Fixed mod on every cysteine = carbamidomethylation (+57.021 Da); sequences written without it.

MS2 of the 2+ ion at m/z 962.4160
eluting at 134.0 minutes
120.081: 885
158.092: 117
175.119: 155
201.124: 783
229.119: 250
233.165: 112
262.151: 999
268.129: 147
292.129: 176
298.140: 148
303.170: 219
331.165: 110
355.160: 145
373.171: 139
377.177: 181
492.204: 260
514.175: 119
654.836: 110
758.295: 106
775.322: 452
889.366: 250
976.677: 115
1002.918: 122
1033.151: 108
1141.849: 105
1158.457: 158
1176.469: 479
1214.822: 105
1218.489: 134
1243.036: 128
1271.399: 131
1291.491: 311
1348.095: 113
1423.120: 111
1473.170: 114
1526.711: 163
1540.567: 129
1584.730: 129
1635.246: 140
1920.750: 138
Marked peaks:
175.119 → y1 +R
262.151 → y2 +S
377.177 → y3 +D
492.204 → y4 +D
775.322 → y7 +PAD
889.366 → y8 +N
1176.469 → y11 +GTE
1291.491 → y12 +D
229.119 → b2 +DL
373.171 → b4 +SG
158.092 → y1-NH3
758.295 → y7-NH3
1158.457 → y11-H2O
298.140 → b3-H2O
355.160 → b4-H2O
201.124 → a2
292.129 → internal SGF
514.175 → internal PADDD
120.081 → F immonium
Proposed sequence: DLSGFIDGTENPADDDSR 99%
Monoisotopic mass: 1922.8130 Da | Precursor error: +2.3 ppm | Intensity explained: 69% | Bonds covered: 10 of 17 | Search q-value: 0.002 | Species: Mytilus galloprovincialis | Measured neutral mass: 1922.817 Da

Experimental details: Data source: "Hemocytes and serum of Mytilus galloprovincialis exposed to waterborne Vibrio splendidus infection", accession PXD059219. The biological material was derived from Mytilus galloprovincialis. Hemolymph pools centrifuged into hemocytes and serum; urea/thiourea/CHAPS lysis, acetone precipitation, TCEP/IAA, trypsin digestion; TMT-10plex labelling (5 control, 5 infected), high-pH reversed-phase fractionation into 8 fractions; nanoLC-MS/MS on LTQ-Orbitrap Elite. Sample conditions: run type: fraction series; material: hemocytes; tmt mix: 5 control and 5 Vibrio splendidus infected pools; fraction: high pH fraction 1. Proteins were proteolysed with trypsin. Run on LTQ Orbitrap Elite.